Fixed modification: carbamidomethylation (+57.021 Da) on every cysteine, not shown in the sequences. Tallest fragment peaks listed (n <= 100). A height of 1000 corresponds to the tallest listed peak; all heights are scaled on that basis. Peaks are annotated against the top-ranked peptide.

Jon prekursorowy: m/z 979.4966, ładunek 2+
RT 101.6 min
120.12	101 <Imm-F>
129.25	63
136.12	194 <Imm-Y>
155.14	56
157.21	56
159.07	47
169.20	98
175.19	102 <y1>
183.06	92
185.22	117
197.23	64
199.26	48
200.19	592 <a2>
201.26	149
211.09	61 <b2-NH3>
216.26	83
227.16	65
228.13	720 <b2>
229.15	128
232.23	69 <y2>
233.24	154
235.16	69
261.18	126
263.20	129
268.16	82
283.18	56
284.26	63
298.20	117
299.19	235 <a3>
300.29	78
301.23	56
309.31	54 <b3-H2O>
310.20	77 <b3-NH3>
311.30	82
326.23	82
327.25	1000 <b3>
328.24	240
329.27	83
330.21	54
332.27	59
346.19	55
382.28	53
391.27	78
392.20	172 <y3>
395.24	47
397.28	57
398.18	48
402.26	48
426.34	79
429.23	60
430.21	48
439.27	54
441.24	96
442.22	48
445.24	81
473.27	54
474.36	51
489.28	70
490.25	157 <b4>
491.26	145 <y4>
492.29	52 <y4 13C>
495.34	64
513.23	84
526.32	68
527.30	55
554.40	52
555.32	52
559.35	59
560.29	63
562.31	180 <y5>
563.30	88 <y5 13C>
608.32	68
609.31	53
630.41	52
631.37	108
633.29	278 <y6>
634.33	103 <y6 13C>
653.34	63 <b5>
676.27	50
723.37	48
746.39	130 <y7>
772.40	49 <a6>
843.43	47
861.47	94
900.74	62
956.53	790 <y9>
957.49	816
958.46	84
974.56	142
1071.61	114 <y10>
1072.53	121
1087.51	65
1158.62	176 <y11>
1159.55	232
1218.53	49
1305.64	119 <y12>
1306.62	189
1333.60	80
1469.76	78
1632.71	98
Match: NLVYYFSDPLIAAVCGR [99%]
PTMs: only the fixed ones
Molecular formula: C90H136N22O25S
Share of listed intensity explained: 47%
Bond coverage: 14 of 16
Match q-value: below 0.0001
Neutral mass: 1956.979 Da
Order not shown by the fragments: N1-L2, P9-L10

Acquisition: Derived from Salmonella phage SPN3US. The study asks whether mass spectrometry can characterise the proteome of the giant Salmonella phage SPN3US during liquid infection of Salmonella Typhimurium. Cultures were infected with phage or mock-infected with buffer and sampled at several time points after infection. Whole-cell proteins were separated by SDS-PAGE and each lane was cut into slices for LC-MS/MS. Digestion was done with trypsin. Measurements were performed with Orbitrap Fusion Lumos as the instrument. Fragments were measured at unit resolution, so match them within 0.5 m/z.